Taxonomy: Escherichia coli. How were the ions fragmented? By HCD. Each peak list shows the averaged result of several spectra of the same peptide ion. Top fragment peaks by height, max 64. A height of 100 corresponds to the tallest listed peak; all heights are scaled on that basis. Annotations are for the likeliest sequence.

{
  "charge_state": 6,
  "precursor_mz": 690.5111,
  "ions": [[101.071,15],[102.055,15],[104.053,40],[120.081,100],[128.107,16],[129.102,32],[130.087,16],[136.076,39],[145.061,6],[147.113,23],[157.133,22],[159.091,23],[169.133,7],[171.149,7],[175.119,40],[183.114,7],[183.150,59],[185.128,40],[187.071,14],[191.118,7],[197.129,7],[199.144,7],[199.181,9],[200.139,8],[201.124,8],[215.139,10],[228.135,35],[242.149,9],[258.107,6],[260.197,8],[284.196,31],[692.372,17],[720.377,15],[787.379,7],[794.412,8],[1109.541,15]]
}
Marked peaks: 147.11 -> y1+, 260.20 -> y2+, 794.41 -> y6+, 1109.54 -> y8+, 185.13 -> b2+, 284.20 -> b3+, 129.10 -> y1-H2O+, 130.09 -> y1-NH3+, 157.13 -> a2+, 145.06 -> internal SG, 171.15 -> internal VV-CO, 183.11 -> internal IS-H2O, 187.07 -> internal GE, 199.14 -> internal VV, 201.12 -> internal IS, 258.11 -> internal GEA, 101.07 -> imm Q, 102.06 -> imm E, 104.05 -> imm M, 120.08 -> imm F, 136.08 -> imm Y, 159.09 -> imm W
Candidate sequences:
* LAVVSTANQDSPLMGEAISGASGFPIMGLDVWEHAYYLK - 60%